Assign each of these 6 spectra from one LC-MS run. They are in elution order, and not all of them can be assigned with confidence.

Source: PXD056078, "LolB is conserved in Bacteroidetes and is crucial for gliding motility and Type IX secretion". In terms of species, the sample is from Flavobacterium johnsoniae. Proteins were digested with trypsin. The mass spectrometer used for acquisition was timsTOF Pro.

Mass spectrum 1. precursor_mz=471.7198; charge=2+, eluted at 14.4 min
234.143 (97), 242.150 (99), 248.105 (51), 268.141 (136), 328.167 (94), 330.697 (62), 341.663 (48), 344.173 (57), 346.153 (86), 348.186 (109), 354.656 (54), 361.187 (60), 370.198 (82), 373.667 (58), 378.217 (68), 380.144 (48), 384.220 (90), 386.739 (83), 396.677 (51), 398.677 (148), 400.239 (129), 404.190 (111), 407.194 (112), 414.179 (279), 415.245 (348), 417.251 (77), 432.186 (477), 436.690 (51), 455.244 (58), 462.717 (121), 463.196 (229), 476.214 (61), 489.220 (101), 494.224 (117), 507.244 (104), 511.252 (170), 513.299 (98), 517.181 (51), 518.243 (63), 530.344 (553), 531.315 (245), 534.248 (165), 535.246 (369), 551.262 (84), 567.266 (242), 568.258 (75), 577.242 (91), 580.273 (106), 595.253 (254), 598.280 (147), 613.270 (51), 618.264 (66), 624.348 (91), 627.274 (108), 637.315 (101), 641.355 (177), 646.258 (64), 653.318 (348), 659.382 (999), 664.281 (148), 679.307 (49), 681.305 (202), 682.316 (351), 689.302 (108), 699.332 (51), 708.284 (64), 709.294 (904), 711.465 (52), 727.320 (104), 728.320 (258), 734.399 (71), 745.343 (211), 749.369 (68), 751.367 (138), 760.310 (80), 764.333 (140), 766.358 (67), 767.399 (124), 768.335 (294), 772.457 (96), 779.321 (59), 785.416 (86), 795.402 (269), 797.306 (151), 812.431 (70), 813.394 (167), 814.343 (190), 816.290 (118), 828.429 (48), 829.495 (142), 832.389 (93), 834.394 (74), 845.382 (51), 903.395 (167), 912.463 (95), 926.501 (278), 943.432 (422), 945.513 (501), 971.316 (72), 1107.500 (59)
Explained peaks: 234.143 y2 +SK, 348.186 y3 +N, 511.252 y4 +Y, 598.280 y5 +S, 745.343 y6 +F, 432.186 b4, 595.253 b5 +Y, 709.294 b6 +N, 494.224 y4-NH3, 580.273 y5-H2O, 728.320 y6-NH3, 398.677 y7-H2O^2, 414.179 b4-H2O, 577.242 b5-H2O, 404.190 a4, 462.717 precursor-H2O^2
Possible peptides:
* QS(-h2o)FSYNSK - 0.85
* something else - 0.15
Elemental formula: C42H59N11O14
Intensity explained: 23%
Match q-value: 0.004
Protein's organism: Flavobacterium johnsoniae
Order not fixed by the main ion series: Q1-S2, S7-K8

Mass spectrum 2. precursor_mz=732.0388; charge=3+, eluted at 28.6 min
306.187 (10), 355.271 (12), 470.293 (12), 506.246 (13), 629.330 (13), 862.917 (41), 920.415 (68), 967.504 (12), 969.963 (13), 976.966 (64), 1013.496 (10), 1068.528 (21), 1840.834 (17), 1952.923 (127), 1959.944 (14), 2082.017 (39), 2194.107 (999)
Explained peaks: 1068.528 y10, 862.917 y16^2, 920.415 y17^2 +N(deam), 1952.923 y18 +L, 976.966 y18^2, 355.271 b3 +LKL, 470.293 b4 +N(deam), 2194.107 precursor
Possible peptides:
* LKLN(deam)GTYPTHEGEVVSYGTK - 0.60
* something else - 0.40

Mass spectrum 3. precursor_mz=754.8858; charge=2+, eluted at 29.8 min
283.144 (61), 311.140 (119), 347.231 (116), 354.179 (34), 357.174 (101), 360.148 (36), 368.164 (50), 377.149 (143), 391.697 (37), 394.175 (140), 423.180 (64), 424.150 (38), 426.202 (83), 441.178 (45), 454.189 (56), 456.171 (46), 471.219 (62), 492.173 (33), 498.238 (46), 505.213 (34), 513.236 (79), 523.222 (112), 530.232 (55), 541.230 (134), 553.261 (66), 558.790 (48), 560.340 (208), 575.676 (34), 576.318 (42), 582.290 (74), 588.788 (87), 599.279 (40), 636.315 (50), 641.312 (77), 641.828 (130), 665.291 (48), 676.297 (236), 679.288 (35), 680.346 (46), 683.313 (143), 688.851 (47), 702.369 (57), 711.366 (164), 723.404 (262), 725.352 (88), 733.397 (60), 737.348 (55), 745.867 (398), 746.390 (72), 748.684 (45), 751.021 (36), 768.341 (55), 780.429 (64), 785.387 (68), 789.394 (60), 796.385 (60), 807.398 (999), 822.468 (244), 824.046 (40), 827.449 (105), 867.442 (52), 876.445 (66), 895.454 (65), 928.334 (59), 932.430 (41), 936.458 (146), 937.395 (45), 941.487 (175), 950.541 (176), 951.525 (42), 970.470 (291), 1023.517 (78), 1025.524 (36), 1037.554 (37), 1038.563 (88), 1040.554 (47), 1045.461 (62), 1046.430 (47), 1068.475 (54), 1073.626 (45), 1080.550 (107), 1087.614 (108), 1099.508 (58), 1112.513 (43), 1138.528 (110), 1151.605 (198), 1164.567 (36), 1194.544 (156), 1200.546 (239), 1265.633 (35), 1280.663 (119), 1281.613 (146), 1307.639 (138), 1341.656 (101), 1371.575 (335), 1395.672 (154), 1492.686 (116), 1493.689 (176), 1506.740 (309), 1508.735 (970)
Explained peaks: 347.231 y3 +VTK, 560.340 y5 +NV, 723.404 y6 +Y, 822.468 y7 +V, 950.541 y8 +Q, 1037.554 y9 +S, 1151.605 y10 +N, 1280.663 y11 +E, 357.174 b3 +NLE, 471.219 b4 +N, 785.387 b7 +SQV, 688.851 y12-NH3^2, 454.189 b4-NH3, 541.230 b5-NH3, 768.341 b7-NH3, 1045.461 b9-NH3, 745.867 precursor-NH3^2, 1038.563 y9 13C
Possible peptides:
* NLENSQVYNVVTK at M+1 - 0.90
Elemental formula: C65H106N18O23
Intensity explained: 21%
Protein's organism: Flavobacterium johnsoniae
Order not fixed by the main ion series: N1-L2, N9-V10, V11-K13

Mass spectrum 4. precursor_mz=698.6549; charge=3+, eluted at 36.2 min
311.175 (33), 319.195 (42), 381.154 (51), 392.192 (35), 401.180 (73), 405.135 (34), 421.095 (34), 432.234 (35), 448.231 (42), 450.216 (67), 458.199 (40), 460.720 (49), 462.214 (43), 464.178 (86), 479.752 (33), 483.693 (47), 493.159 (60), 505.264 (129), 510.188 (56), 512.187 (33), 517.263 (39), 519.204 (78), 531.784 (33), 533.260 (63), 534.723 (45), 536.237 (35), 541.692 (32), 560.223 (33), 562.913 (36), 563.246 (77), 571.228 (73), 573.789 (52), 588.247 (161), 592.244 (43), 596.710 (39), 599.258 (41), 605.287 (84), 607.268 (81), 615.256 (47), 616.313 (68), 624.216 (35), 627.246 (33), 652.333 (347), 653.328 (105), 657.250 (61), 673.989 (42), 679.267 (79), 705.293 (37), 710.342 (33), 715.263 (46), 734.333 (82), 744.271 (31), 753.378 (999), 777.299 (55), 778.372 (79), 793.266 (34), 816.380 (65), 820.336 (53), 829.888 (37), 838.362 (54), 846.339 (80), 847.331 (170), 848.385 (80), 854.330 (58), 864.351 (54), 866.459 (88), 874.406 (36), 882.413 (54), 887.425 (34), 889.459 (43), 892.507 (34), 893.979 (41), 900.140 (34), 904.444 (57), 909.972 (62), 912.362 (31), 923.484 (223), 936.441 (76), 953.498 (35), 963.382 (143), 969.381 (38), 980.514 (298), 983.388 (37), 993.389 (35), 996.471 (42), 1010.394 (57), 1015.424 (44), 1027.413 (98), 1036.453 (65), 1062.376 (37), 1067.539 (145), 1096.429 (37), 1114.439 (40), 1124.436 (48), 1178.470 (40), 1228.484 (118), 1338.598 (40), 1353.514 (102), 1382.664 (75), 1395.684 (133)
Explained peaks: 319.195 y3 +TAK, 505.264 y5 +GE, 652.333 y6 +F, 753.378 y7 +T, 866.459 y8 +I, 923.484 y9 +G, 980.514 y10 +G, 1067.539 y11 +S, 401.180 b4, 458.199 b5 +G, 864.351 b9, 1027.413 b10 +Y, 1114.439 b11 +S, 1228.484 b13 +GG, 588.247 b6-NH3, 846.339 b9-H2O, 847.331 b9-NH3, 1010.394 b10-NH3, 1096.429 b11-H2O
Possible peptides:
* NANTGFN(deam)GSYSGGITFGETAK - 0.95
Elemental formula: C90H132N24O34
Intensity explained: 43%
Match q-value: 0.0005
Protein's organism: Flavobacterium johnsoniae
Order not fixed by the main ion series: N1-T4, F6-S9, G17-E18, T19-K21

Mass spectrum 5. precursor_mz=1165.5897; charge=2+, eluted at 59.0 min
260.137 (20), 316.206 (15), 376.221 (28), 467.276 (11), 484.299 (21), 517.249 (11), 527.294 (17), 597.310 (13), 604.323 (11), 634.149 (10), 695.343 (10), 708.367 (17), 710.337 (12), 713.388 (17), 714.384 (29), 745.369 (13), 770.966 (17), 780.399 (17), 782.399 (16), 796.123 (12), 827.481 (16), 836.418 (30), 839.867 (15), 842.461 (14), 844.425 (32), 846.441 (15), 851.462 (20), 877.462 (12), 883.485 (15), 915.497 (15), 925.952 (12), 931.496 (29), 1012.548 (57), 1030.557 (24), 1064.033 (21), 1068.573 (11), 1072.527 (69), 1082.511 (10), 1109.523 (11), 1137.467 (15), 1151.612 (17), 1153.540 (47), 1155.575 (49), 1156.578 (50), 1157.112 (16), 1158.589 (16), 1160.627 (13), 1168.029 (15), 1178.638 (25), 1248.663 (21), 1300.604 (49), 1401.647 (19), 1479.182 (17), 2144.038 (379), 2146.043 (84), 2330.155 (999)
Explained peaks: 376.221 y3 +TQK, 708.367 y6 +GFQ, 836.418 y8 +GA, 1082.511 y10 +DM, 1153.540 y11 +A, 1300.604 y12 +F, 2144.038 y20, 1072.527 y20^2, 713.388 b7, 931.496 b9 +FA, 1030.557 b10 +V, 1248.663 b12 +FA, 1064.033 y20-NH3^2, 1012.548 b10-H2O, 1156.578 precursor-H2O^2, 2330.155 precursor
Possible peptides:
* SVPLSQTFAVFADMGAGFQTQK - 0.90
Elemental formula: C105H160N26O32S
Intensity explained: 72%
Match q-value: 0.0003
Protein's organism: Flavobacterium johnsoniae
Order not fixed by the main ion series: S1-V2, P3-T7, F8-A9, D13-M14, G15-A16, G17-Q19, T20-K22

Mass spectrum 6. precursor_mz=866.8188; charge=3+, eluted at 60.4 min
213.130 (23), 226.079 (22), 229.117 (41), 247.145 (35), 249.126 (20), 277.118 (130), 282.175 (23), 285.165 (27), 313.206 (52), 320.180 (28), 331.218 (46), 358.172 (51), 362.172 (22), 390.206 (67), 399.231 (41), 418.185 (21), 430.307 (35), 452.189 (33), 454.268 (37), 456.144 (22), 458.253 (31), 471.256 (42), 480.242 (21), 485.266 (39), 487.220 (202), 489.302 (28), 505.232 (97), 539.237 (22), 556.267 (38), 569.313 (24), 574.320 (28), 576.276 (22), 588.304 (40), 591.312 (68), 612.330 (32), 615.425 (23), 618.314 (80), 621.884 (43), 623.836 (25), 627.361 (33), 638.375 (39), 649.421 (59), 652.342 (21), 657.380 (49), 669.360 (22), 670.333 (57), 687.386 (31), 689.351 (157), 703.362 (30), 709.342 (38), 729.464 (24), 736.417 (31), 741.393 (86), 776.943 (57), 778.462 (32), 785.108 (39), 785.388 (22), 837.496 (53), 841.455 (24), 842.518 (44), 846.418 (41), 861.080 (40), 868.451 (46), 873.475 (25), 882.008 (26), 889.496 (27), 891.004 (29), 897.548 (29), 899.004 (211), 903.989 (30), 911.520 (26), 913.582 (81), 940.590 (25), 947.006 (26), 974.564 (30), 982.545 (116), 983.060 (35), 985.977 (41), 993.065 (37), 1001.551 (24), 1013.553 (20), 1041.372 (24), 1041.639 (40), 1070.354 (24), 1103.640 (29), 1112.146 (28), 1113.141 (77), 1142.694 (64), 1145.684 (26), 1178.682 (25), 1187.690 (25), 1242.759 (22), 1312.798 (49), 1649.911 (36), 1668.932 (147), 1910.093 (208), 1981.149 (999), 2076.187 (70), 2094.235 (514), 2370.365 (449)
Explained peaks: 430.307 y4, 615.425 y5 +K(cam), 729.464 y6 +N, 913.582 y8 +AI, 1041.639 y9 +Q, 1142.694 y10 +T, 1312.798 y12 +AV, 1668.932 y15 +NEI, 899.004 y16^2 +Q, 1910.093 y17 +L, 1981.149 y18 +A, 2094.235 y19 +I, 1112.146 y20^2 +E, 2370.365 y21 +F, 229.117 b2 +EV, 505.232 b4 +FE, 618.314 b5 +I, 689.351 b6 +A, 982.545 y18-NH3^2, 2076.187 y19-H2O, 1103.640 y20-NH3^2, 358.172 b3-H2O, 487.220 b4-H2O, 247.145 internal VF, 249.126 internal FE-CO, 277.118 internal FE, 390.206 internal FEI
Possible peptides:
* EVFEIALQNEIAVTQAINK(cam)VIAK - 0.90
Elemental formula: C117H196N30O36
Intensity explained: 61%
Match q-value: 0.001
Protein's organism: Flavobacterium johnsoniae
Order not fixed by the main ion series: E1-V2, N9-I11, A12-V13, A16-I17, V20-K23